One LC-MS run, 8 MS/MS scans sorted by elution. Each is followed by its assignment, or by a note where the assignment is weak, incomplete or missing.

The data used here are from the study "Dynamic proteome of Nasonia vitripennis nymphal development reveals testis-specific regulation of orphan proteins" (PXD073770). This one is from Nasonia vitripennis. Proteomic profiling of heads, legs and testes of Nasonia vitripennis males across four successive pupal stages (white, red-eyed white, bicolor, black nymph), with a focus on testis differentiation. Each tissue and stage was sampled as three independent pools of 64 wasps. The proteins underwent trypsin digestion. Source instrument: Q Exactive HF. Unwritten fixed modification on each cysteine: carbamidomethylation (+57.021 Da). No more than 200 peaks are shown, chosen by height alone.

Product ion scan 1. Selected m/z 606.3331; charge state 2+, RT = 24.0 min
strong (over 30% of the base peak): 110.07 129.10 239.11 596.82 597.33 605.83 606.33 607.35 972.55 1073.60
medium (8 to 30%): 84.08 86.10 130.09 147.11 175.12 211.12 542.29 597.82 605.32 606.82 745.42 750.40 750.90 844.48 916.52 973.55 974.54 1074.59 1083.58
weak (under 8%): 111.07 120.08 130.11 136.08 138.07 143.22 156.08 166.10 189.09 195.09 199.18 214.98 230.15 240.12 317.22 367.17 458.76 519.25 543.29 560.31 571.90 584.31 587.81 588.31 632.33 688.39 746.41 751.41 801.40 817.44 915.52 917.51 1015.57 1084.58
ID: HTGAVLLSQER selected as M+1 [secure, 99%]
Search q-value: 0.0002
Taxon: Nasonia vitripennis
Neutral mass: 1210.652 Da (M+1 peak)
Identified fragments: y1 = 175.12, y4 = 519.25, y5 = 632.33, y6 = 745.42, y7 = 844.48, y8 = 915.52, y9 = 972.55, y10 = 1073.60, b2 = 239.11, b4 = 367.17, a2 = 211.12, p-H2O++ = 596.82, p++ = 605.83, immonium L/I = 86.10, immonium H = 110.07, immonium H isotope = 111.07, b2 isotope = 240.12, p-H2O++ isotope = 597.33, p-H2O++ 2nd isotope = 597.82, p++ isotope = 606.33, y6 isotope = 746.41, y8 isotope = 916.52, y9 isotope = 973.55

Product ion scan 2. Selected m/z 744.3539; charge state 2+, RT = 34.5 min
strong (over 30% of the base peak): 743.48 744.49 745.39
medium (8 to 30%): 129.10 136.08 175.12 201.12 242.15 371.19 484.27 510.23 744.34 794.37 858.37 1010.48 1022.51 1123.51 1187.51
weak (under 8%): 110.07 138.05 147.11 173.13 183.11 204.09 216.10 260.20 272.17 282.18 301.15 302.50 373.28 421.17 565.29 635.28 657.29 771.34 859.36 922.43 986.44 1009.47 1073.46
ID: LSVNSQSNFSTM[Oxidation]R selected as M+1 [secure, 99%]
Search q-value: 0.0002
Taxon: Nasonia vitripennis
Neutral mass: 1486.693 Da (M+1 peak)
Identified fragments: y1 = 175.12, y4 = 510.23, y5 = 657.29, y6 = 771.34, y7 = 858.37, y8 = 986.44, y9 = 1073.46, y10 = 1187.51, b2 = 201.12, y7-CH4SO = 794.37, y10-CH4SO = 1123.51, y11-NH3++ = 635.28, b2-H2O = 183.11, b3-H2O = 282.18, a2 = 173.13, int. SVN = 301.15

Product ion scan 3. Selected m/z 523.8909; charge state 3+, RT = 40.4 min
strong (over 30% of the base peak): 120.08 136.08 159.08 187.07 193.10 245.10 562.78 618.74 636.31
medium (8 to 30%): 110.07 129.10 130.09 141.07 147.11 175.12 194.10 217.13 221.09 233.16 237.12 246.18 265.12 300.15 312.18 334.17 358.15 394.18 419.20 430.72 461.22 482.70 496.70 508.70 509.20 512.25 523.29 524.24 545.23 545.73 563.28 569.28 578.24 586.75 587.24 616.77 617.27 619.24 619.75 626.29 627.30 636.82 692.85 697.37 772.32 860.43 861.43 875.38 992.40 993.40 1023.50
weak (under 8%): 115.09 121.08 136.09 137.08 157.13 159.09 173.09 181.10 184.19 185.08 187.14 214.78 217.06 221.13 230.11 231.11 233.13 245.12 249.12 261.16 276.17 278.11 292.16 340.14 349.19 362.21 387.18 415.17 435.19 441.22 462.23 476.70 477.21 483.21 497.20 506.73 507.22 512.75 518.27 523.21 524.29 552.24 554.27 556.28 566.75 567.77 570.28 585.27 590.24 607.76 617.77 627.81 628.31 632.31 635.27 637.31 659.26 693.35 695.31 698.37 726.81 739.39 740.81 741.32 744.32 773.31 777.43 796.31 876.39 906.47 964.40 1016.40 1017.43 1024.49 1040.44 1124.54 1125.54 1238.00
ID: GYGYHGYGHPM[Oxidation]PFA [favoured, 80%]
Neutral mass: 1568.651 Da
Identified fragments: y2 = 237.12, y3 = 334.17, b2 = 221.09, b3 = 278.11, b5 = 578.24, b6 = 635.27, b9 = 992.40, b9++ = 496.70, b10++ = 545.23, b11++ = 618.74, b13++ = 740.81, a2 = 193.10, a9 = 964.40, int. GYH = 358.15, int. GYHG = 415.17, immonium H = 110.07, immonium F = 120.08, immonium Y = 136.08, immonium F isotope = 121.08, immonium Y isotope = 137.08, a2 isotope = 194.10, b9++ isotope = 497.20, b10++ isotope = 545.73, b11++ isotope = 619.24, b11++ 2nd isotope = 619.75, b9 isotope = 993.40

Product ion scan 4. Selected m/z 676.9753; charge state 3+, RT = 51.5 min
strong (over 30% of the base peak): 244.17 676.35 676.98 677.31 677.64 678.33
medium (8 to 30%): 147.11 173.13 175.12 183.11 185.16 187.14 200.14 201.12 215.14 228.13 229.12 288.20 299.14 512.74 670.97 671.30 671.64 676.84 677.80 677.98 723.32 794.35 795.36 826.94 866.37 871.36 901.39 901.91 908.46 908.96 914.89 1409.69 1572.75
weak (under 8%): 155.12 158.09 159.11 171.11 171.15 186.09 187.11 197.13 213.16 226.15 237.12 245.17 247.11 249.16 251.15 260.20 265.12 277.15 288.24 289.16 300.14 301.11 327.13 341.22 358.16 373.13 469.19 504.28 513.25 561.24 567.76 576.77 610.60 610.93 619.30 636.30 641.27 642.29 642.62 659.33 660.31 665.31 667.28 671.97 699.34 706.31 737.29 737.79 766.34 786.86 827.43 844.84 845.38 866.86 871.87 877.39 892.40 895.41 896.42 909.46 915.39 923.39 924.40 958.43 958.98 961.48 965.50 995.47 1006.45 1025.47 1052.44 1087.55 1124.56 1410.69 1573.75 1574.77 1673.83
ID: NILSKPFADQEEDSEIR and a calcium ion in place of two protons (+37.947 Da), position not fixed by the fragments [probable, 90%]
Taxon: Nasonia vitripennis
Neutral mass: 2027.904 Da
Identified fragments: y1 = 175.12, y2 = 288.20, y4 = 504.28, y5 = 619.30, y7 = 877.39, y12++ = 737.29, y14++ = 844.84, y15++ = 901.39, b2 = 228.13, b3 = 341.22, b9++ = 512.74, b10++ = 576.77, b15++ = 871.36, y1-NH3 = 158.09, y15-H2O++ = 892.40, b9-H2O = 1006.45, b10-H2O++ = 567.76, a2 = 200.14, p-H2O+++ = 670.97, p+++ = 676.98, b9++ isotope = 513.25, p-H2O+++ isotope = 671.30, p-H2O+++ 2nd isotope = 671.64, p-H2O+++ 3rd isotope = 671.97, p+++ isotope = 677.31, p+++ 2nd isotope = 677.64, p+++ 3rd isotope = 677.98

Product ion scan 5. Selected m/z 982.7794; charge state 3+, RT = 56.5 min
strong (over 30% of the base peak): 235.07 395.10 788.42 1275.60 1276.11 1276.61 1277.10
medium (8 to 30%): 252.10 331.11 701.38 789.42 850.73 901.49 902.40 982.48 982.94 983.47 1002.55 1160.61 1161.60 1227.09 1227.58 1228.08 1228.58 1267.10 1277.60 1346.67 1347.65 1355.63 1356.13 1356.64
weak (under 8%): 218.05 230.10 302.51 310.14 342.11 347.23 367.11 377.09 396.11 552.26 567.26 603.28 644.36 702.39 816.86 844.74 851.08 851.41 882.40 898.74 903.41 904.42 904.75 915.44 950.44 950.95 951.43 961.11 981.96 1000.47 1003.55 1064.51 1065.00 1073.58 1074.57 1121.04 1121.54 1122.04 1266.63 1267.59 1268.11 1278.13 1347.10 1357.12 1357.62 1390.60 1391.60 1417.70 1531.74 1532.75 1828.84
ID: SM[Oxidation]CPPDIEVACHNAADSATISGPAESLK selected as M+2 [secure, 99%]
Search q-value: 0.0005
Taxon: Nasonia vitripennis
Neutral mass: 2945.316 Da (M+2 peak)
Identified fragments: y3 = 347.23, y6 = 644.36, y7 = 701.38, y8 = 788.42, y9 = 901.49, y10 = 1002.55, y11 = 1073.58, y12 = 1160.61, y14 = 1346.67, y15 = 1417.70, y16 = 1531.74, y18 = 1828.84, y19++ = 950.44, y21++ = 1064.51, y22++ = 1121.04, y24++ = 1227.09, y25++ = 1275.60, y25+++ = 850.73, y26++ = 1355.63, b2 = 235.07, b3 = 395.10, y25-NH3++ = 1267.10, y26-NH3++ = 1347.10, b3-CH4SO = 331.11, b3-H2O = 377.09, b27-H2O++ = 1390.60, a3 = 367.11, int. PPD = 310.14, int. PPDIE = 552.26, b3 isotope = 396.11, y7 isotope = 702.39, y8 isotope = 789.42, y25+++ isotope = 851.08, y25+++ 2nd isotope = 851.41, y10 isotope = 1003.55, y22++ isotope = 1121.54, y22++ 2nd isotope = 1122.04, y12 isotope = 1161.60, y25++ isotope = 1276.11, y25++ 2nd isotope = 1276.61, y25++ 3rd isotope = 1277.10, y26++ isotope = 1356.13, y26++ 2nd isotope = 1356.64, y16 isotope = 1532.75

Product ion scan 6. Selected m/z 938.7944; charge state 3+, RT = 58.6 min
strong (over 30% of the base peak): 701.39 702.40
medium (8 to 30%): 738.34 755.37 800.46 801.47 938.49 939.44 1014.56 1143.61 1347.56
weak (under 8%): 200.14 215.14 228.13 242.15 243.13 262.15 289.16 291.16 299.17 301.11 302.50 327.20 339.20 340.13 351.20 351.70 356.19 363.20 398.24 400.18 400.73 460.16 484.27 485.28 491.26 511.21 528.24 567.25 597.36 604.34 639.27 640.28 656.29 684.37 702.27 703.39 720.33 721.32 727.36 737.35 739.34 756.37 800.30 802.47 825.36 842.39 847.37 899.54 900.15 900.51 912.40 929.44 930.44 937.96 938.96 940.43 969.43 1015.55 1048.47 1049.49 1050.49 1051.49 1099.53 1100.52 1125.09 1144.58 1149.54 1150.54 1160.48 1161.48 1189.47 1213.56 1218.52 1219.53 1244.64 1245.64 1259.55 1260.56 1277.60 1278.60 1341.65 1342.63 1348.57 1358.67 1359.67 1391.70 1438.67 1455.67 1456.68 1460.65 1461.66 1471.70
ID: NLQGDQVSSGINNQNTEDVVPIQTSR selected as M+1 [secure, 98%]
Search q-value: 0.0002
Neutral mass: 2813.361 Da (M+1 peak)
Identified fragments: y2 = 262.15, y3 = 363.20, y4 = 491.26, y5 = 604.34, y6 = 701.39, y6++ = 351.20, y7 = 800.46, y7++ = 400.73, y8 = 899.54, y9 = 1014.56, y10 = 1143.61, y11 = 1244.64, y12 = 1358.67, b2 = 228.13, b3 = 356.19, b5 = 528.24, b6 = 656.29, b7 = 755.37, b8 = 842.39, b9 = 929.44, b11 = 1099.53, b12 = 1213.56, b14 = 1455.67, y6-NH3 = 684.37, y12-NH3 = 1341.65, b5-NH3 = 511.21, b6-NH3 = 639.27, b7-H2O = 737.35, b7-NH3 = 738.34, b8-NH3 = 825.36, b9-NH3 = 912.40, b10-NH3 = 969.43, b14-NH3 = 1438.67, a2 = 200.14, int. LQ = 242.15, int. LQG = 299.17, int. QGD = 301.11, int. PIQ = 339.20, int. GDQV = 400.18, int. NTED = 460.16, y6++ isotope = 351.70, b6-NH3 isotope = 640.28, y6 isotope = 702.40, y6 2nd isotope = 703.39, b7-NH3 isotope = 739.34, b7 isotope = 756.37, y7 isotope = 801.47, y7 2nd isotope = 802.47, b11 isotope = 1100.52, y11 isotope = 1245.64, y12 isotope = 1359.67, b14 isotope = 1456.68

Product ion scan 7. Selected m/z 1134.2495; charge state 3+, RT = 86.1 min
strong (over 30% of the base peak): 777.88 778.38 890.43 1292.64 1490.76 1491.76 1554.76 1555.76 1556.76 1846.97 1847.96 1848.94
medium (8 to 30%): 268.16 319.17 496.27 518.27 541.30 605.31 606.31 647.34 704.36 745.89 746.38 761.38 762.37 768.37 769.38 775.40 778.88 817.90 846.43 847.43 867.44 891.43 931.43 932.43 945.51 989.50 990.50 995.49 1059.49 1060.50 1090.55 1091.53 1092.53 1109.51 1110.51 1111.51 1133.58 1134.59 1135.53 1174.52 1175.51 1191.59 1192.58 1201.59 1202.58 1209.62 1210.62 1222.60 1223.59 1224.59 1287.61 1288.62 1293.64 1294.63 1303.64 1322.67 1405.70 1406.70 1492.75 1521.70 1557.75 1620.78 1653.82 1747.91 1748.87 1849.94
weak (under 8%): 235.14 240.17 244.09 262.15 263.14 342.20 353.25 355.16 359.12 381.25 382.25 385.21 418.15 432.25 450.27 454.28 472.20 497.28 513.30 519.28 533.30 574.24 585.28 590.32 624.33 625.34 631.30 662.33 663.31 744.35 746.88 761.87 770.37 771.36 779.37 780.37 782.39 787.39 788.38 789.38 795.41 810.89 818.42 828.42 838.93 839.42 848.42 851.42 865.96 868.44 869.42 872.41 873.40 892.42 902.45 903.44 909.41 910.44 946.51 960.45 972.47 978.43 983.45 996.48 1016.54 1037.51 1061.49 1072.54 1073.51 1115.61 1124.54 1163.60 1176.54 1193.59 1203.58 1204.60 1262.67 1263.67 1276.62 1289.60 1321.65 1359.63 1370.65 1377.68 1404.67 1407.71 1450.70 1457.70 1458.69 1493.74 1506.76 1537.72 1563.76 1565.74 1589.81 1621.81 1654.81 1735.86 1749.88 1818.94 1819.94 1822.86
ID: LLDQDFGIGLHPEQLAVPGILDQYYSPM[Oxidation]VR [secure, 98%]
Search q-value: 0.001
Taxon: Nasonia vitripennis
Neutral mass: 3399.727 Da
Identified fragments: y4 = 518.27, y5 = 605.31, y6 = 768.37, y7 = 931.43, y8 = 1059.49, y9 = 1174.52, y10 = 1287.61, y12 = 1457.70, y13 = 1554.76, y13++ = 777.88, y14 = 1653.82, b3 = 342.20, b5 = 585.28, b7 = 789.38, b8 = 902.45, b11 = 1209.62, b14 = 1563.76, b14++ = 782.39, b15++ = 838.93, b16 = 1747.91, b17 = 1846.97, b27++ = 1490.76, y4-CH4SO = 454.28, y7-CH4SO = 867.44, y8-CH4SO = 995.49, y9-CH4SO = 1110.51, y10-CH4SO = 1223.59, y13-NH3 = 1537.72, y13-CH4SO++ = 745.89, y14-H2O++ = 818.42, b11-H2O = 1191.59, b11-NH3 = 1192.58, b16-NH3++ = 865.96, a7 = 761.38, int. DQ = 244.09, int. AVP = 268.16, int. DQD = 359.12, int. LAVP = 381.25, int. LDQD = 472.20, int. PGILD = 496.27, int. PGILDQ = 624.33, int. LAVP isotope = 382.25, int. PGILD isotope = 497.28, y4 isotope = 519.28, y5 isotope = 606.31, y6 isotope = 769.38, y13++ isotope = 778.38, y13++ 2nd isotope = 778.88, y7-CH4SO isotope = 868.44, y7 isotope = 932.43, y8-CH4SO isotope = 996.48, y9-CH4SO isotope = 1111.51, y9 isotope = 1175.51, b11-NH3 isotope = 1193.59, b11 isotope = 1210.62, y10-CH4SO isotope = 1224.59, y10 isotope = 1288.62, y13 isotope = 1555.76, y13 2nd isotope = 1556.76, y13 3rd isotope = 1557.75, y14 isotope = 1654.81, b17 isotope = 1847.96

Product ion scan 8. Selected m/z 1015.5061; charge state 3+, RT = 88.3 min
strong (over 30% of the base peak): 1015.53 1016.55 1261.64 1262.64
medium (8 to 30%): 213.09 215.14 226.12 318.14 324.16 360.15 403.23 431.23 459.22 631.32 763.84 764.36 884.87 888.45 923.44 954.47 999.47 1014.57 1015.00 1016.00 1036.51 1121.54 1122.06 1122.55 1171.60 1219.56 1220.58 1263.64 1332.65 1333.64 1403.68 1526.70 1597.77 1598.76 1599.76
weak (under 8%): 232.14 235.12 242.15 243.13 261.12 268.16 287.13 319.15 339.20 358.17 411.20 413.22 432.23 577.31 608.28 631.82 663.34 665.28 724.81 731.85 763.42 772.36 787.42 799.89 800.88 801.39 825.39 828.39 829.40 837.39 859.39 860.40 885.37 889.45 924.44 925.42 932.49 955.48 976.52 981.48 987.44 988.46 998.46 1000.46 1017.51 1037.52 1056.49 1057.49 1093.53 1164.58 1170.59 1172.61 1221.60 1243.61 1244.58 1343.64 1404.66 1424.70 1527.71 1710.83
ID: LEDIHGYLDYLANTYPQLCSVMTIGR selected as M+2 [probable, 90%]
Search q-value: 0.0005
Neutral mass: 3043.496 Da (M+2 peak)
Identified fragments: y2 = 232.14, y5 = 577.31, y7 = 763.42, y8 = 923.44, y9 = 1036.51, y10 = 1164.58, y11 = 1261.64, y11++ = 631.32, y12 = 1424.70, y15 = 1710.83, b2 = 243.13, b7 = 828.39, b9 = 1056.49, b10 = 1219.56, b11 = 1332.65, b12 = 1403.68, y11-H2O = 1243.61, y11-NH3 = 1244.58, b6-H2O++ = 324.16, b14-H2O++ = 800.88, a2 = 215.14, int. ANT = 287.13, int. SVM = 318.14, int. PQL = 339.20, int. SVM isotope = 319.15, y11++ isotope = 631.82, b14-H2O++ isotope = 801.39, y8 isotope = 924.44, y9 isotope = 1037.52, b9 isotope = 1057.49, y11 isotope = 1262.64, y11 2nd isotope = 1263.64, b11 isotope = 1333.64